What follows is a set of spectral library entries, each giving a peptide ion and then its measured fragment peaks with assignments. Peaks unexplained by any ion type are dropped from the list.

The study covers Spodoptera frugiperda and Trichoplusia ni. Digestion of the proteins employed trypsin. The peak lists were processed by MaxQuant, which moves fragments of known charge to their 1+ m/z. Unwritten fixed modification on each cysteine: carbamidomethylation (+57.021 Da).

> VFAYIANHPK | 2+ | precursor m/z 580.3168
120.081;3350 = imm(F)
129.101;485 = y1-H2O
136.076;879 = imm(Y)
147.113;352 = y1
219.150;5225 = a2
244.165;604 = y2
247.144;5464 = b2
318.181;2220 = b3
566.305;2133 = y5
679.390;2964 = y6
842.452;4766 = y7
896.457;512 = y8-NH3
913.489;10000 = y8
Assignment confidence: firm

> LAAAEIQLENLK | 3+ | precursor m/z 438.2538
129.103;1354 = y1-H2O
143.081;1410 = internal AA
147.113;921 = y1
157.134;870 = a2
185.129;3213 = b2
243.134;1805 = internal EI
244.093;1061 = internal EN
256.165;3274 = b3
260.196;1335 = y2
272.125;2673 = internal AAE
327.202;1571 = b4
343.163;3137 = internal AAAE
357.175;1823 = internal LEN
374.241;1521 = y3
385.210;1515 = internal AAEI
456.249;3433 = b5
503.285;3960 = y4
616.364;10000 = y5
727.400;8975 = y6-NH3
744.428;2600 = y6
Assignment confidence: firm

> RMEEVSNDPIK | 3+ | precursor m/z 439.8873
129.102;1302 = y1-H2O
130.086;940 = y1-NH3
147.113;1454 = y1
183.149;1064 = internal PI-CO
211.142;287 = internal PI
260.197;396 = y2
288.149;1379 = b2
293.669;792 = y5++
317.109;418 = internal SND
327.131;232 = internal NDP
357.250;4160 = y3
389.196;918 = a3
417.192;2878 = b3
472.280;349 = y4
518.241;2764 = a4
546.235;10000 = b4
586.330;4753 = y5
617.305;352 = a5
645.300;1368 = b5
656.321;297 = y6-NH3
673.350;6260 = y6
772.418;423 = y7
Assignment confidence: firm

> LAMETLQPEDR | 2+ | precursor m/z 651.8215
157.134;1708 = a2
175.119;2035 = y1
185.129;2777 = b2
233.096;359 = internal ME-CO
261.092;2174 = internal ME
290.146;1153 = y2
316.171;486 = b3
332.127;377 = internal AME
344.130;495 = internal MET-H2O
362.137;1101 = internal MET
499.216;1137 = y4-NH3
516.241;10000 = y4
528.246;560 = b5-H2O
627.274;571 = y5-NH3
644.296;4733 = y5
757.376;4710 = y6
858.430;9718 = y7
969.453;949 = y8-H2O
987.477;7600 = y8
1118.526;4472 = y9
1189.562;2108 = y10
Assignment confidence: firm